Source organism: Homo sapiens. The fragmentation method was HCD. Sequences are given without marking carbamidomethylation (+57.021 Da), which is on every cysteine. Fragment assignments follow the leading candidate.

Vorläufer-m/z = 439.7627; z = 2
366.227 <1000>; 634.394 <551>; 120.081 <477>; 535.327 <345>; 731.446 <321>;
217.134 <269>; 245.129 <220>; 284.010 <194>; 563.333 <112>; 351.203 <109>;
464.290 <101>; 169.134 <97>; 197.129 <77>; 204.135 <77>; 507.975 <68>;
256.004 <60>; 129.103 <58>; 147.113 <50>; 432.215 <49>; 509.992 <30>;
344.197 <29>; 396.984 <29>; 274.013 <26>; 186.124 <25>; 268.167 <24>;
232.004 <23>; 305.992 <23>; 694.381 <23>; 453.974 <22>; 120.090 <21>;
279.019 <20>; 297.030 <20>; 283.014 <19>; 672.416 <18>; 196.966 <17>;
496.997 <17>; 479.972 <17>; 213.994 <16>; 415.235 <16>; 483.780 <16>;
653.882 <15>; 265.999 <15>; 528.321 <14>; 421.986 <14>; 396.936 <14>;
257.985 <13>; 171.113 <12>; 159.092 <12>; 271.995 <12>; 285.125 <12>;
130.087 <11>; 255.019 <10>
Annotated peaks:
| m/z | ion |
|---|---|
| 147.113 | y1 |
| 204.135 | y2 |
| 351.203 | y3 |
| 464.290 | y4 |
| 535.327 | y5 |
| 268.167 | y5++ |
| 634.394 | y6 |
| 731.446 | y7 |
| 366.227 | y7++ |
| 245.129 | b2 |
| 344.197 | b3 |
| 415.235 | b4 |
| 528.321 | b5 |
| 129.103 | y1-H2O |
| 130.087 | y1-NH3 |
| 186.124 | y2-H2O |
| 217.134 | a2 |
| 169.134 | internal-PV-CO |
| 171.113 | internal-VA |
| 197.129 | internal-PV |
| 120.081 | immonium F |
Possible peptides:
#1 FPVALFGK | very high
Formula: C45H67N9O9 | Mass error: +5.3 ppm | Explained intensity: 80% | Backbone bonds with an ion: 7 of 7 | Protein match: Zinc finger CW-type PWWP domain protein 1 (ZCWPW1, Q9H0M4) | Protein positions: 641-648 | Protein's organism: Homo sapiens | Precursor neutral mass: 877.511 Da